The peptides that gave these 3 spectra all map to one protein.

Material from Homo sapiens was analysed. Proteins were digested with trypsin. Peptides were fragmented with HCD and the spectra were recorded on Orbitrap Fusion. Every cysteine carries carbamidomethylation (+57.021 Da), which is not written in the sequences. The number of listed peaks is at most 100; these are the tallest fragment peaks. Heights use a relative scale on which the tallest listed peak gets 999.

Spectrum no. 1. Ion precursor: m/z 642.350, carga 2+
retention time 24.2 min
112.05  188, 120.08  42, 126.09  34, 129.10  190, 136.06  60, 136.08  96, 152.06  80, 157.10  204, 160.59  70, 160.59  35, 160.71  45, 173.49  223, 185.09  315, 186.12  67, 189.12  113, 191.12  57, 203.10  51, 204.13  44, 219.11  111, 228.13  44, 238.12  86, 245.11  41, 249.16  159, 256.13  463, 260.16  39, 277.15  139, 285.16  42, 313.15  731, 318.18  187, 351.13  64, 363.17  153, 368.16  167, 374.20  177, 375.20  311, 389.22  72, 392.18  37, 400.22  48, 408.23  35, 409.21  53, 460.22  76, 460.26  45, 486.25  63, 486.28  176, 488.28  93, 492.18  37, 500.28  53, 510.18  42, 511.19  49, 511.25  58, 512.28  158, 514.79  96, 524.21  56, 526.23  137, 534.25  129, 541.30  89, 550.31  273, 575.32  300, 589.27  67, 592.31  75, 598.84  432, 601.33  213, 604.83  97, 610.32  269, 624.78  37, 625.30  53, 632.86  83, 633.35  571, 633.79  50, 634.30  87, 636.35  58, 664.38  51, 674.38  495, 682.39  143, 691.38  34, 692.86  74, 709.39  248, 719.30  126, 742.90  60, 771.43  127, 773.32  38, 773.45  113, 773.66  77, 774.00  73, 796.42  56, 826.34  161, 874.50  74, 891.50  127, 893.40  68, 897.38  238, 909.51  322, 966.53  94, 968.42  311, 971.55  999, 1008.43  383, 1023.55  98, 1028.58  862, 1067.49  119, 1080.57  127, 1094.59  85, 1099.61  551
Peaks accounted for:
mz,ion
971.55,y11
1028.58,y12
313.15,b4
633.35,prec-H2O++
1099.61,y13
674.38,y8
256.13,b3
598.84,y14++
909.51,b10
185.09,b2
375.20,y5
575.32,y7
550.31,y13++
610.32,b7
709.39,b8
157.10,a2
318.18,y4
486.28,y11++
1080.57,b13
891.50,b10-H2O
773.45,y9
1023.55,b12
604.83,b14++
514.79,y12++
966.53,b11
488.28,y6
541.30,y13-H2O++
238.12,b3-H2O
592.31,b7-H2O
874.50,y10
186.12,y2-H2O
511.25,b6
796.42,b9
204.13,y2
228.13,a3
285.16,a4
691.38,b8-H2O
Proposed peptides:
- SPAGPTVVSIGGGKG (99%)

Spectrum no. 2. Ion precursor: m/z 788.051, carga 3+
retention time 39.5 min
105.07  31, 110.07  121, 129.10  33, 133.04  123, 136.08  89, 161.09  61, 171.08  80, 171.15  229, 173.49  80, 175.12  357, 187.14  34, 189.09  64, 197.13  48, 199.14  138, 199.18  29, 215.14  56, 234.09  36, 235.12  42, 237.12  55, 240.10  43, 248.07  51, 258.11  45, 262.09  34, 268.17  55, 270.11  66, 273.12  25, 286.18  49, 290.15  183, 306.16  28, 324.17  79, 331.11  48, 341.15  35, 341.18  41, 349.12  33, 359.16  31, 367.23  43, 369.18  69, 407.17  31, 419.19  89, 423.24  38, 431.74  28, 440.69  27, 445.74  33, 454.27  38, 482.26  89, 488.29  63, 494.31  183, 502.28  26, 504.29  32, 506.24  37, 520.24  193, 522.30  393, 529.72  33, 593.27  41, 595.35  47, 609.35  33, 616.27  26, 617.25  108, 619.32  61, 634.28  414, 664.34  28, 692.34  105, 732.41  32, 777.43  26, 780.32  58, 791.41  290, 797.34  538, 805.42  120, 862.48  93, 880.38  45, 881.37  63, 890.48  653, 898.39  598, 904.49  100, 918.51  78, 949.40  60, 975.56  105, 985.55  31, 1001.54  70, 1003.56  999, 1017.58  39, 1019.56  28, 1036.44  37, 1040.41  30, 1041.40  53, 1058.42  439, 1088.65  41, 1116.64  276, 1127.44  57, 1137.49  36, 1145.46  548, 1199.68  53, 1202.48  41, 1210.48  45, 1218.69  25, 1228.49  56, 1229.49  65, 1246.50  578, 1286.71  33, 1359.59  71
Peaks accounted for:
mz,ion
1003.56,b10
890.48,b9
898.39,y7
1246.50,y10
1145.46,y9
797.34,y6
1058.42,y8
634.28,y5
522.30,b5
175.12,y1
791.41,b8
1116.64,b11
171.15,a2
520.24,y4
494.31,a5
290.15,y2
199.14,b2
133.04,imm. C(cam)
110.07,imm. H
617.25,y5-NH3
975.56,a10
862.48,a9
136.08,imm. Y
482.26,internal PGDVL
419.19,y3
171.08,internal TS-H2O
324.17,internal SVH
1359.59,y11
369.18,internal PGDV
270.11,internal PGD
1229.49,y10-NH3
189.09,internal TS
881.37,y7-NH3
161.09,internal TS-CO
780.32,y6-NH3
1127.44,y9-H2O
1228.49,y10-H2O
215.14,internal IT
268.17,b3-H2O
1041.40,y8-NH3
1199.68,b12-H2O
248.07,internal SC
286.18,b3
197.13,internal IT-H2O
331.11,internal TSC-H2O
595.35,internal PGDVLI
880.38,y7-H2O
367.23,b4-H2O
235.12,internal HP
1088.65,a11
423.24,internal VSVH
234.09,internal CT-CO
187.14,internal IT-CO
262.09,internal CT
349.12,internal TSC
445.74,b9++
529.72,y8++
609.35,b12++
1286.71,b13-H2O
504.29,b5-H2O
985.55,b10-H2O
407.17,internal HPGD
1040.41,y8-H2O
306.16,internal SVH-H2O
440.69,y7-H2O++
502.28,b10++
616.27,y5-H2O
273.12,y2-NH3
Proposed peptides:
- VVSVHPGDVLITSCTYNTEDR (99%)

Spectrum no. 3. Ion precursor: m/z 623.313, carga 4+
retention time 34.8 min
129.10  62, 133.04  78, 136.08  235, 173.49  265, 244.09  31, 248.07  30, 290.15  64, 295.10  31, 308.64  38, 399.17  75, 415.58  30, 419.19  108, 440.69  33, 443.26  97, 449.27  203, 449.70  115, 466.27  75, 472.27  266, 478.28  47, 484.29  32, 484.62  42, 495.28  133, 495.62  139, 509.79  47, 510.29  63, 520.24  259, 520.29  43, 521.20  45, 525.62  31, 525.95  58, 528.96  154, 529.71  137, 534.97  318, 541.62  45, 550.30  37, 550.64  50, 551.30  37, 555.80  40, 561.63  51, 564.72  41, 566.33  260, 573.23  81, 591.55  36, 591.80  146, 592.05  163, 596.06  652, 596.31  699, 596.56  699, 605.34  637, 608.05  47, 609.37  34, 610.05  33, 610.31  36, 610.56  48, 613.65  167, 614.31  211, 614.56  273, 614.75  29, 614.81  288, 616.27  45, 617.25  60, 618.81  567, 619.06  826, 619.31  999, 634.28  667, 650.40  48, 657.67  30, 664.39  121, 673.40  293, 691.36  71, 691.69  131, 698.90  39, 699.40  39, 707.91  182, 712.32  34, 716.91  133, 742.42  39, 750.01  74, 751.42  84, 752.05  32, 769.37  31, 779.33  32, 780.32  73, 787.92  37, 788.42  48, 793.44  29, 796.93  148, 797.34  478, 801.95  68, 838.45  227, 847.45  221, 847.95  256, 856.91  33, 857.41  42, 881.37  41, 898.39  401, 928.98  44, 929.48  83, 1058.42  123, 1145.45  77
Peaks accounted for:
mz,ion
619.31,prec-NH3++++ 13C
619.06,prec-NH3++++
634.28,y5
618.81,prec-H2O++++
797.34,y6
898.39,y7
673.40,b13++
566.33,b11++
520.24,y4
847.95,b16++ 13C
136.08,imm. Y
838.45,b16-H2O++
847.45,b16++
449.27,b13+++
707.91,b14-H2O++
796.93,b15++
529.71,y8++
716.91,b14++
691.69,b19+++ 13C
1058.42,y8
664.39,b13-H2O++
449.70,y7++
419.19,y3
929.48,b17++ 13C
573.23,y9++
133.04,imm. C(cam)
1145.45,y9
399.17,y6++
780.32,y6-NH3
691.36,b19+++
290.15,y2
617.25,y5-NH3
650.40,b6
788.42,b15-NH3++
478.28,b14+++
509.79,b10++
616.27,y5-H2O
521.20,y8-NH3++
928.98,b17++
564.72,y9-NH3++
881.37,y7-NH3
308.64,y5-H2O++
787.92,b15-H2O++
440.69,y7-H2O++
779.33,y6-H2O
415.58,b12+++
657.67,b18+++
248.07,internal SC
614.75,y10-H2O++
Proposed peptides:
- KVVSVHPGDVLITSCTYNTEDR (99%)

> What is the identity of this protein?
Dopamine beta-hydroxylase (DBH, P09172).

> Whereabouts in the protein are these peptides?
KVVSVHPGDVLITSCTYNTEDR (452-473), VVSVHPGDVLITSCTYNTEDR (453-473), SPAGPTVVSIGGGKG (603-617).

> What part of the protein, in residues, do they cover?
37 of 617 residues, which is 6%.